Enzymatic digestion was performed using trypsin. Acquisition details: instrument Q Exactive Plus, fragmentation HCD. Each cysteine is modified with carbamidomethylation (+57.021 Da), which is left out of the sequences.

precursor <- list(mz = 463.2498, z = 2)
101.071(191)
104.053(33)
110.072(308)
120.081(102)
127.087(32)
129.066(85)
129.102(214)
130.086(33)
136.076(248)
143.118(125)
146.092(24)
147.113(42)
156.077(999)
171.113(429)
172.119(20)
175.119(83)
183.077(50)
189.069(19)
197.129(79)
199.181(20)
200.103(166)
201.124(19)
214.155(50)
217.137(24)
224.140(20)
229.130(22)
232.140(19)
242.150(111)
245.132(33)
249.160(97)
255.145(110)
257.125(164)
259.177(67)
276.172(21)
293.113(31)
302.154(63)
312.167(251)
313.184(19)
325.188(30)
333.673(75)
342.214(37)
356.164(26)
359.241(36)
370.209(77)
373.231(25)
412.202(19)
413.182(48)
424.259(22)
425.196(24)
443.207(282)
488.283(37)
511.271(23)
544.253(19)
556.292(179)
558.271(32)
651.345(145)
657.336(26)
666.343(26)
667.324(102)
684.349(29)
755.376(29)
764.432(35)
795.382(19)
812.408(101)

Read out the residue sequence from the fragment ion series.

For precursor m/z 463.2498 and charge 2+: neutral mass 924.485 Da.

From a start of water plus a proton (19.018), the y ions read from the C-terminal end:
y1 156.077: +137.059 = H
y2 255.145: +99.068 = V
y3 312.167: +57.022 = G
y4 443.207: +131.040 = M
y5 556.292: +113.085 = L/I
y6 684.349: +128.057 = Q
y? 812.408: +128.059 = tentatively Q, or A + G, order unknown
The last y ion falls 113.08 short of MH+, which corresponds to L/I

We read the b series from the N-terminus, starting from a proton (1.007):
b2 171.113: +170.106 = tentatively A + V, or G + L/I, order unknown
b3 242.150: +71.037 = A
b4 370.209: +128.059 = Q

The complement of y 812.408 lies 57.02 from b 171.113: G

The assignment is LGAQIMGVH, and calculation gives its mass as 924.485 Da. Telling L from I takes more than these masses.

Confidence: 0.99
Peak labels: 156.077 is y1 +H; 255.145 is y2 +V; 312.167 is y3 +G; 443.207 is y4 +M; 556.292 is y5 +I; 684.349 is y6 +Q; 812.408 is y8 +GA; 171.113 is b2 +LG; 242.150 is b3 +A; 370.209 is b4 +Q; 425.196 is y4-18; 667.324 is y6-17; 795.382 is y8-17; 224.140 is b3-18; 143.118 is a2; 214.155 is a3; 342.214 is a4; 129.066 is int. GA; 189.069 is int. MG; 200.103 is int. AQ; 217.137 is int. IM-28; 245.132 is int. IM; 257.125 is int. GAQ; 302.154 is int. IMG; 313.184 is int. AQI; 101.071 is imm Q; 104.053 is imm M; 110.072 is imm H; 172.119 is b2+i